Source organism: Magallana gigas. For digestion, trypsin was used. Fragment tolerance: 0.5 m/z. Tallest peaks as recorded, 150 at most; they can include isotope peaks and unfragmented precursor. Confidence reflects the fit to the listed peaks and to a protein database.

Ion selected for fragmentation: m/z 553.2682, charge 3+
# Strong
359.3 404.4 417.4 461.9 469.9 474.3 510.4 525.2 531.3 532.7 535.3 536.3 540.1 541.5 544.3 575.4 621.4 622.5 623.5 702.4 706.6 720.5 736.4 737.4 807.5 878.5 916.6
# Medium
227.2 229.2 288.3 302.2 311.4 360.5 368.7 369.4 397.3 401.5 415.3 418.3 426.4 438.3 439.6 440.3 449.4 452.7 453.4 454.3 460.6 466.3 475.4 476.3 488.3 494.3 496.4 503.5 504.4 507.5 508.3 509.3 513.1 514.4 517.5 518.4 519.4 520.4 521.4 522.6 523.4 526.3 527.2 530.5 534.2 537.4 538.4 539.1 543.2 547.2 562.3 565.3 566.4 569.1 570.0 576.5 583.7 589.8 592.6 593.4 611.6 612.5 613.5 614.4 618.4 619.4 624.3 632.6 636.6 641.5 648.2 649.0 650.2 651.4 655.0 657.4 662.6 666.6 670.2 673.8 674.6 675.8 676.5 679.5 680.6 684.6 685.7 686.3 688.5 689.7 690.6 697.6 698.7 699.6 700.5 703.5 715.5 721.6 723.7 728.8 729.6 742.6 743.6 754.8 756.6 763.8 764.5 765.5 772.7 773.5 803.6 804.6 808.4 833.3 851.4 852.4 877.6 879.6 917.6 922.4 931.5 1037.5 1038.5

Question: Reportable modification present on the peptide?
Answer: No, none to report.

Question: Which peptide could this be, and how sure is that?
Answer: IDSVFGTMADFDALR (high, 99%)

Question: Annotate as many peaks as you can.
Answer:
469.9 y8++
736.4 y6
544.3 b5-H2O
622.5 y11++
461.9 b9++
474.3 y4
720.5 b7
807.5 y7
621.4 y5
417.4 b8-H2O++
737.4 y6 iso1
404.4 y7++
359.3 y3
851.4 b8
721.6 b7 iso1
808.4 y7 iso1
415.3 b4
715.5 y13++
742.6 b14++
426.4 b8++
1037.5 b10
562.3 b5
288.3 y2
520.4 y9++
475.4 y4 iso1
922.4 b9
229.2 b2
619.4 b6
1038.5 b10 iso1
852.4 b8 iso1

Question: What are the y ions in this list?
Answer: y2, y3, y4, y5, y6, y7, y8, y9, y11 and y13.